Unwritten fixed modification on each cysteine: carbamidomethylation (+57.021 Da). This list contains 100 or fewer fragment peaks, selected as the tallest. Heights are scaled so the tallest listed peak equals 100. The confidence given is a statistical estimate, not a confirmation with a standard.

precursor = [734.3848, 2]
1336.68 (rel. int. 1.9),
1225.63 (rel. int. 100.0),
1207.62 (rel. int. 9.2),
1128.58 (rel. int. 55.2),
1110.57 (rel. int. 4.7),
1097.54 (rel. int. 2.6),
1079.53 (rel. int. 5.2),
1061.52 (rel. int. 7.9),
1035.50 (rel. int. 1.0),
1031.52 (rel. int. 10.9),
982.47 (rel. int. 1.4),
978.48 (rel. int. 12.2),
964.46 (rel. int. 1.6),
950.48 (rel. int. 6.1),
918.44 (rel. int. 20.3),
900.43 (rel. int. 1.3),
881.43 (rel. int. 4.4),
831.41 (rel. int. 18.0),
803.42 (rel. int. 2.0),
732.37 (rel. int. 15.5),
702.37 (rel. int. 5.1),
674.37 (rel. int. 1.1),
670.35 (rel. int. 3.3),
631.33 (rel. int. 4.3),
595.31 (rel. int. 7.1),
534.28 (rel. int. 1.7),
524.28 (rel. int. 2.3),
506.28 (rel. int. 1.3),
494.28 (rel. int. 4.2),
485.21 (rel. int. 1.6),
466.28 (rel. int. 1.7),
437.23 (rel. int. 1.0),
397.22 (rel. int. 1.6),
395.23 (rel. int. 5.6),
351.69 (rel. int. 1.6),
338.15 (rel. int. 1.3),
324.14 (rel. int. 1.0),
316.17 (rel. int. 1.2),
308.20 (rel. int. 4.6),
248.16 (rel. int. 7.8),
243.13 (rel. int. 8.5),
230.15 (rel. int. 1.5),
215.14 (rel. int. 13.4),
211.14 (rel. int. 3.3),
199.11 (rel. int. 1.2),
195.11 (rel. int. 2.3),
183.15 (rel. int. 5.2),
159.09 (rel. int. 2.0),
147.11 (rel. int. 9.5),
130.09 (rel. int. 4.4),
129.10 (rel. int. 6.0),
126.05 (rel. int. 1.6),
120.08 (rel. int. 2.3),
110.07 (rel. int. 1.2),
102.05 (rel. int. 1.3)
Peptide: LEPPLWHAEFTK [very high, 99%]
Chemical formula: C71H102N16O18
Share of listed intensity explained: 81%
Bonds covered: 9 of 11
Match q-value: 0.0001
Measured neutral mass: 1466.755 Da
Peak labels: 1225.63 [y10], 1128.58 [y9], 918.44 [y7], 732.37 [y6], 215.14 [a2], 1031.52 [y8], 147.11 [y1], 1207.62 [y10-H2O], 243.13 [b2], 248.16 [y2], 595.31 [y5], 129.10 [y1-H2O], 395.23 [y3], 183.15 [int. PL-CO], 702.37 [int. PPLWHA], 1110.57 [y9-H2O], 308.20 [int. PPL], 130.09 [y1-NH3], 631.33 [int. PPLWH], 494.28 [int. PPLW], 211.14 [int. PL], 120.08 [F immonium], 195.11 [int. PP], 159.09 [W immonium], 1336.68 [y11-H2O], 534.28 [int. PLWH], 485.21 [int. HAEF], 397.22 [int. PLW], 230.15 [y2-H2O], 338.15 [int. HAE], 102.05 [E immonium], 900.43 [y7-H2O], 110.07 [H immonium], 324.14 [int. WH], 437.23 [int. LWH]

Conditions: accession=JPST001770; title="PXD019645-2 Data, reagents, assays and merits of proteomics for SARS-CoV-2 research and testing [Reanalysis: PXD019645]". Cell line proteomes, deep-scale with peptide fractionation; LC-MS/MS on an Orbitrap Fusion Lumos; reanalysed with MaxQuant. The protein sample was treated with trypsin for digestion. Data were collected on Orbitrap Fusion Lumos.